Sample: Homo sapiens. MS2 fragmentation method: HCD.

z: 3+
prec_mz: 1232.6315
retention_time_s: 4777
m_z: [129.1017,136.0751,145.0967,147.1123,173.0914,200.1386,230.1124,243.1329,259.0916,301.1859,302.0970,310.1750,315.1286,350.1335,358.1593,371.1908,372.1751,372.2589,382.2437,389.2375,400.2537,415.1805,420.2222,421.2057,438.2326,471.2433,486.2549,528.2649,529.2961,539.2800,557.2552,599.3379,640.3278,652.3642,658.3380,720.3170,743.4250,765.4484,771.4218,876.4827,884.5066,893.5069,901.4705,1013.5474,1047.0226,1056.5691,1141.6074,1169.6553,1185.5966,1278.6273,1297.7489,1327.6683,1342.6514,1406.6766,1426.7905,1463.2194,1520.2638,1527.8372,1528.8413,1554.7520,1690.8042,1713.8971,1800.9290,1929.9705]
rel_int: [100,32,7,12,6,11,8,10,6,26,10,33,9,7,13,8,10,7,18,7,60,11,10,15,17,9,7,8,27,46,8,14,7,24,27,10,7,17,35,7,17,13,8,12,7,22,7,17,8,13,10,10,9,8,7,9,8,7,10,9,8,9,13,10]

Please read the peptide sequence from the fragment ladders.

The precursor ion (m/z 1232.6315, charge 3+) has a neutral mass of 3694.873 Da.

Series: y; read from: C-terminus; start: water plus a proton (19.018):
y1 147.1123: +128.0945 = K
y2 310.1750: +163.0627 = Y
y3 438.2326: +128.0576 = Q
y4 539.2800: +101.0474 = T
y5 652.3642: +113.0842 = L/I
y6 765.4484: +113.0842 = L/I
y7 893.5069: +128.0585 = Q
y8 1056.5691: +163.0622 = Y
y9 1169.6553: +113.0862 = L/I
y10 1297.7489: +128.0936 = K
y11 1426.7905: +129.0416 = E
y12 1527.8372: +101.0467 = T
y? 1713.8971: +186.0599 = a gap (could be W, or A + D, or E + G, in either order)
y? 1800.9290: +87.0319 = S
y? 1929.9705: +129.0415 = E
MH+ minus the last y ion: 1765.91 = an unresolved gap

b ladder from the N-terminus, baseline proton = 1.007:
b2 173.0914: +172.0841 = a gap (could be A + T, in either order)
b3 301.1859: +128.0945 = K
b4 400.2537: +99.0678 = V
b5 529.2961: +129.0424 = E
b6 658.3380: +129.0419 = E
b7 771.4218: +113.0838 = L/I
b8 884.5066: +113.0848 = L/I
b9 1013.5474: +129.0408 = E
b10 1141.6074: +128.0600 = Q
b? 1327.6683: +186.0609 = a gap (could be W, or A + D, or E + G, in either order)

From b 1327.6683, y 1929.9705 and the neutral mass: 439.25 = an unresolved gap

Reading, N- to C-terminus: <gap 172.0841>KVEELLEQ<gap 186.0609><gap 439.25>ES<gap 186.0599>TEKLYQLLTQYK (unresolved stretches are given as masses). I and L are not distinguished.

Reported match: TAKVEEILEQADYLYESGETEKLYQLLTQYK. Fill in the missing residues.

Gap 172.0841 -> TA (172.085)
Gap 186.0609 -> AD (186.064)
Gap 439.25 -> YLY (439.211)
Gap 186.0599 -> GE (186.064)
Peptide mass: 3694.851 Da (calculated).

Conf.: 99%
Ion assignments: 129.1017 [y(1)-18]; 136.0751 [Imm-Y]; 145.0967 [a(2)]; 147.1123 [y(1)]; 173.0914 [b(2)]; 200.1386 [AK internal]; 230.1124 [TQ internal]; 243.1329 [EI internal]; 259.0916 [EE internal]; 301.1859 [b(3)]; 310.1750 [y(2)]; 315.1286 [QAD internal]; 350.1335 [ADY internal]; 358.1593 [VEE internal]; 371.1908 [LEQ internal]; 372.1751 [EEI internal]; 372.2589 [a(4)]; 382.2437 [b(4)-18]; 400.2537 [b(4)]; 420.2222 [y(3)-18]; 421.2057 [y(3)-17]; 438.2326 [y(3)]; 471.2433 [VEEI internal]; 486.2549 [KVEE internal]; 529.2961 [b(5)]; 539.2800 [y(4)]; 640.3278 [b(6)-18]; 652.3642 [y(5)]; 658.3380 [b(6)]; 743.4250 [a(7)]; 765.4484 [y(6)]; 771.4218 [b(7)]; 876.4827 [y(7)-17]; 884.5066 [b(8)]; 893.5069 [y(7)]; 1013.5474 [b(9)]; 1047.0226 [y(17)^2]; 1056.5691 [y(8)]; 1141.6074 [b(10)]; 1169.6553 [y(9)]; 1297.7489 [y(10)]; 1327.6683 [b(12)]; 1406.6766 [y(23)^2]; 1426.7905 [y(11)]; 1463.2194 [y(24)^2]; 1527.8372 [y(12)]; 1528.8413 [y(12) isotope]; 1713.8971 [y(14)]; 1800.9290 [y(15)]; 1929.9705 [y(16)]